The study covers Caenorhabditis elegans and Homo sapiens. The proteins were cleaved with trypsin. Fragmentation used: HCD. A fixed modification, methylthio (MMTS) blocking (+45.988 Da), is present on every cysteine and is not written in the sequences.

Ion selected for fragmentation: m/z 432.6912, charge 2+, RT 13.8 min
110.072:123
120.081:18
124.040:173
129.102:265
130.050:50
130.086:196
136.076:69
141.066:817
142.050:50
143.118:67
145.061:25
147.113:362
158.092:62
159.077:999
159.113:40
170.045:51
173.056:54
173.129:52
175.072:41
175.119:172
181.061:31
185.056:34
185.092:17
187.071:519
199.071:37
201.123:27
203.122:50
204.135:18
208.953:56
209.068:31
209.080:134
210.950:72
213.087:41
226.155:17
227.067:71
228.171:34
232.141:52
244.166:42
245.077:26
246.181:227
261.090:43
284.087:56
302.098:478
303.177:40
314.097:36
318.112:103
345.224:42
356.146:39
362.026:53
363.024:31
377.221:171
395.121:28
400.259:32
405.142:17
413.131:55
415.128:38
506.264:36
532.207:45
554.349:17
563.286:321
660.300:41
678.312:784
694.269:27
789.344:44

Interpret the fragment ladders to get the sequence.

Since the precursor at m/z 432.6912 has charge 2+, its neutral mass is 863.368 Da.

y series, read from the C-terminus, starting from water plus a proton (19.018):
y1 147.113: +128.095 = K
y2 246.181: +99.068 = V
y3 377.221: +131.040 = M
y4 506.264: +129.043 = E
y5 563.286: +57.022 = G
y6 678.312: +115.026 = D
Between the last y ion and the whole peptide (MH+): 186.06 = a gap that could be W, or A + D, or E + G

b ions in order from the N-terminus, measured from a proton (1.007):
b ion 187.071: +186.064 = a gap that could be W, or A + D, or E + G
b ion 302.098: +115.027 = D

Sequence with mass gaps: (186.064 Da)DGEMVK.

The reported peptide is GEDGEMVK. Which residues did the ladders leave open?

GE weighs 186.064, for the gap of 186.064.
The peptide's calculated mass is 863.369 Da.

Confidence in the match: 99%
Fragment matches: {"a2": 159.08, "y6": 678.31, "b2": 187.07, "b3": 302.10, "y1": 147.11, "y5": 563.29, "y1-H2O": 129.10, "y2": 246.18, "y1-NH3": 130.09, "y3": 377.22, "internal-GEM": 318.11, "internal-ED-H2O": 227.07, "b3-H2O": 284.09, "internal-DG": 173.06, "y7-H2O": 789.34, "internal-EM": 261.09, "y6-H2O": 660.30, "y4": 506.26, "y2-H2O": 228.17, "internal-ED": 245.08, "internal-DG-CO": 145.06}